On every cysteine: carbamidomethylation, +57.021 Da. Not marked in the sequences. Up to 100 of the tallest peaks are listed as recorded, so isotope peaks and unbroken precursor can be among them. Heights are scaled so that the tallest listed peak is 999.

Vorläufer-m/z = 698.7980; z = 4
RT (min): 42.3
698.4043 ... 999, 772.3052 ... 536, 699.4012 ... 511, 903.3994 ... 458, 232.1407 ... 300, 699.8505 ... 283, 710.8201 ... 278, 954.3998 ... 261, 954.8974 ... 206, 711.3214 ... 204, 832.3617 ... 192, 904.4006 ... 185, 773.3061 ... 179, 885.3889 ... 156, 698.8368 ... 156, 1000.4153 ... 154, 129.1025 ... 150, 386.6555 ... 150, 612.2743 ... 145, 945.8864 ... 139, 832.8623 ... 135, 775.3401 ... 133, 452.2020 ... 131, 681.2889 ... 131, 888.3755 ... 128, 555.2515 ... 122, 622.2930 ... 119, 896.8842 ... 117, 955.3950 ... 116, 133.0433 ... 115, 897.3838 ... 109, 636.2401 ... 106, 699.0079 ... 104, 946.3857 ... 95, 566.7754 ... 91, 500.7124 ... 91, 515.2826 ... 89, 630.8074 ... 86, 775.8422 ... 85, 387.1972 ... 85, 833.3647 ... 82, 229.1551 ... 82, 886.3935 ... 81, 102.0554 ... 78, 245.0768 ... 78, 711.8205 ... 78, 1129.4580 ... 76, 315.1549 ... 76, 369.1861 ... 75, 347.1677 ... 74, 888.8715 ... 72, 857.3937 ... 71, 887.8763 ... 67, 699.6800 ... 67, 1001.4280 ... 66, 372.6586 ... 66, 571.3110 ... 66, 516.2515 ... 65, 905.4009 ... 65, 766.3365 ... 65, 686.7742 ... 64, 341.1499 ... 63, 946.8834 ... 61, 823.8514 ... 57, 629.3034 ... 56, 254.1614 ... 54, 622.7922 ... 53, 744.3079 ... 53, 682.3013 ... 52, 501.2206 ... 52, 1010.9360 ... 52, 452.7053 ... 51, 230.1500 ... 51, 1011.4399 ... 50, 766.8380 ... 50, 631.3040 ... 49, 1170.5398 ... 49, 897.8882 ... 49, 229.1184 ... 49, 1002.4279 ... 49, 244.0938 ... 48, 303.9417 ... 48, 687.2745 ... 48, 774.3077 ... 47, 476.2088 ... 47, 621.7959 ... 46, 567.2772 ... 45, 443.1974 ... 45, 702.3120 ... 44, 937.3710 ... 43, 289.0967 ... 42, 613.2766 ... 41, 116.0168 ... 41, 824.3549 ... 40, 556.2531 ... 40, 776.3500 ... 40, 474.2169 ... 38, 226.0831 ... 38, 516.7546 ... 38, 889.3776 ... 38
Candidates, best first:
1) RPDGEGCIDENECQTKPGICEN[Deamidated]GR (almost certain, 99%)
Calculated mass: 2791.1596 Da | Precursor error: +1.2 ppm | Intensity explained: 70% | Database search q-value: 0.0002 | Protein: Fibrillin-1 (Fbn1, Q61554) | Position in protein: 2285-2308 | Protein's organism: Mus musculus | Residues whose order the peaks leave open: R1-P2, G4-E5, P17-I19, G23-R24
Fragment assignments:
ion	m/z
imm(E)	102.0554
imm(C(cam))	133.0433
int(EN-H2O)	226.0831
int(ID)	229.1184
int(TK)	230.1500
y2+	232.1407
int(EN)	244.0938
int(DE)	245.0768
b2+	254.1614
int(CQ)	289.0967
y3+	347.1677
b3+	369.1861
b7++	386.6555
b8++	443.1974
y8++	452.2020
y8++ isotope	452.7053
y12+++	474.2169
y4+	476.2088
b9++	500.7124
y9++	516.2515
y9++ isotope	516.7546
b5+	555.2515
b5+ isotope	556.2531
y10++	566.7754
y10++ isotope	567.2772
b6+	612.2743
b6+ isotope	613.2766
y11-H2O++	621.7959
y11-NH3++	622.2930
y11-NH3++ isotope	622.7922
y11++	630.8074
y11++ isotope	631.3040
y5+	636.2401
b12++	686.7742
b12++ isotope	687.2745
y12-NH3++	702.3120
y12++	710.8201
y12++ isotope	711.3214
y12++ 2nd isotope	711.8205
a7+	744.3079
y13-H2O++	766.3365
y13-H2O++ isotope	766.8380
b7+	772.3052
b7+ isotope	773.3061
b7+ 2nd isotope	774.3077
y13++	775.3401
y13++ isotope	775.8422
y13++ 2nd isotope	776.3500
y14-NH3++	823.8514
y14-NH3++ isotope	824.3549
y14++	832.3617
y14++ isotope	832.8623
y14++ 2nd isotope	833.3647
a8+	857.3937
b8+	885.3889
b8+ isotope	886.3935
y15-H2O++	887.8763
y15-NH3++	888.3755
y15-NH3++ isotope	888.8715
y15-NH3++ 2nd isotope	889.3776
y15++	896.8842
y15++ isotope	897.3838
y15++ 2nd isotope	897.8882
y8+	903.3994
y8+ isotope	904.4006
y8+ 2nd isotope	905.4009
y16-NH3++	945.8864
y16-NH3++ isotope	946.3857
y16-NH3++ 2nd isotope	946.8834
y16++	954.3998
y16++ isotope	954.8974
y16++ 2nd isotope	955.3950
b9+	1000.4153
y17++	1010.9360
y17++ isotope	1011.4399
b10+	1129.4580

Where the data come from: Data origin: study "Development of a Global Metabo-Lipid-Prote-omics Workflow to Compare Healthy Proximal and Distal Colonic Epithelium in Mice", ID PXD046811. Species: Mus musculus. For digestion, trypsin was used. Spectra were acquired by HCD fragmentation; the instrument was Q Exactive HF-X.